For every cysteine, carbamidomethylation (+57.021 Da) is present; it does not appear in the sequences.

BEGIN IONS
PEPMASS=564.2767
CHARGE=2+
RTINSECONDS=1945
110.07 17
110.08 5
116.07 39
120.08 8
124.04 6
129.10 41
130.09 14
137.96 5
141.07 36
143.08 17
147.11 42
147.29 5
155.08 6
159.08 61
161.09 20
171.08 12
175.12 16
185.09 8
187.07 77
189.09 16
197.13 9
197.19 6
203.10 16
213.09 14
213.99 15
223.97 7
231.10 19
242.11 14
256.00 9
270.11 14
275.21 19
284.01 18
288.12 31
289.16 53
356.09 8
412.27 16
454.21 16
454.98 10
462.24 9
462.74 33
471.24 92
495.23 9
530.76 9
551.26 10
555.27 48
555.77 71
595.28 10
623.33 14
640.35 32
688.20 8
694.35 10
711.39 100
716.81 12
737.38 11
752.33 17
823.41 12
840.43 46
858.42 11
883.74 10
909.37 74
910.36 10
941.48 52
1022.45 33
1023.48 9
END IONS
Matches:
* GETEANNHKK (confident)
Formula: C45H74N16O18; Theoretical neutral mass: 1126.5367 Da; Explained intensity: 60%; Bond coverage: 7 of 9; Source protein: SUMO-activating enzyme subunit 2 (UBA2, Q9UBT2); Protein positions: 496-505
Peaks accounted for:
y1: 147.11
y2: 275.21
y3: 412.27
y5: 640.35
y6: 711.39
y7: 840.43
y8: 941.48
y8²⁺: 471.24
b2: 187.07
b3: 288.12
y1-H2O: 129.10
y1-NH3: 130.09
y5-NH3: 623.33
y7-NH3: 823.41
y8-H2O²⁺: 462.24
y8-NH3²⁺: 462.74
b3-H2O: 270.11
a2: 159.08
prec-H2O²⁺: 555.27
prec-NH3²⁺: 555.77
int(ET-CO): 203.10
int(ET-H2O): 213.09
int(ET): 231.10
immonium H: 110.07

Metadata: This sample is of Homo sapiens origin. The fragments were produced by HCD.